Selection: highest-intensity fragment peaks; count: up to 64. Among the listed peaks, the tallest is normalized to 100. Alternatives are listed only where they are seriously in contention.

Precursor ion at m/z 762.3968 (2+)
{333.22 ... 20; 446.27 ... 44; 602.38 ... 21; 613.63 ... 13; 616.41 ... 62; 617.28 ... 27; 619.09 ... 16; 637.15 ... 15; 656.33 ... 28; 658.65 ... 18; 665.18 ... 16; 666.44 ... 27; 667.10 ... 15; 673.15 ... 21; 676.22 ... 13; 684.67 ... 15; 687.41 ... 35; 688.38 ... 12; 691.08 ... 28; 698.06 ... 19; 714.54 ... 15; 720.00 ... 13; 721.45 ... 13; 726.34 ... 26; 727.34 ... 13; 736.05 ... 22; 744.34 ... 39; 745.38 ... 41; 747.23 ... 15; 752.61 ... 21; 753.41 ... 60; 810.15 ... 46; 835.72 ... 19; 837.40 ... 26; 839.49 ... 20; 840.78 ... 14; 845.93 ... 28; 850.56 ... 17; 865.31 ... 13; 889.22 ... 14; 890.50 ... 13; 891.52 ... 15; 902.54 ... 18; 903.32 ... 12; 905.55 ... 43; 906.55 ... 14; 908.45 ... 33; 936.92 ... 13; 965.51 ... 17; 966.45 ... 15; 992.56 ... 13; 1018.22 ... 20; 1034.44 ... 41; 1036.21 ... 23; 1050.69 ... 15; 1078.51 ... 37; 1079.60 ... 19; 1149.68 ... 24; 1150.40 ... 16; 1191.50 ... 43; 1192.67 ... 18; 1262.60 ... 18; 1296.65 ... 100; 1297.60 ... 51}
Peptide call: VQFDEFAAGLLASR
Posterior probability: 0.99
Elemental formula: C69H106N18O21; Cleavages seen: 10 of 13; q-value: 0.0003; Protein: Glycosyltransferase (KP509_28G018300, A0A8T2RBS7); Protein positions: 474-487; Protein's organism: Ceratopteris richardii; Residues the ladder does not order: V1-Q2, F6-A7, S13-R14
Labelled peaks: 1296.65 y(12), 616.41 y(6), 753.41 p-H2O++, 1297.60 y(12) M+1, 446.27 y(4), 1191.50 b(11), 905.55 y(9), 1034.44 y(10), 1078.51 b(10), 687.41 y(7), 908.45 b(8), 617.28 y(6) M+1, 837.40 b(7), 1149.68 y(11), 333.22 y(3), 1079.60 b(10) M+1, 1192.67 b(11) M+1, 1262.60 b(12), 965.51 b(9), 906.55 y(9) M+1, 688.38 y(7) M+1

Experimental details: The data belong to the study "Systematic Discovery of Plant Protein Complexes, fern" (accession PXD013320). Origin (species): Ceratopteris richardii. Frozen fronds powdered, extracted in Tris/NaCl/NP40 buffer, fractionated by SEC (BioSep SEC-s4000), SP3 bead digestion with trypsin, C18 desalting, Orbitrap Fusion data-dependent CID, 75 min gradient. Conditions of this sample: run type: fraction series; material: frond extract; extract: native extract, size exclusion chromatography. Enzyme: trypsin. MS instrument: Orbitrap Fusion. Fragment m/z values are accurate only to about 0.5.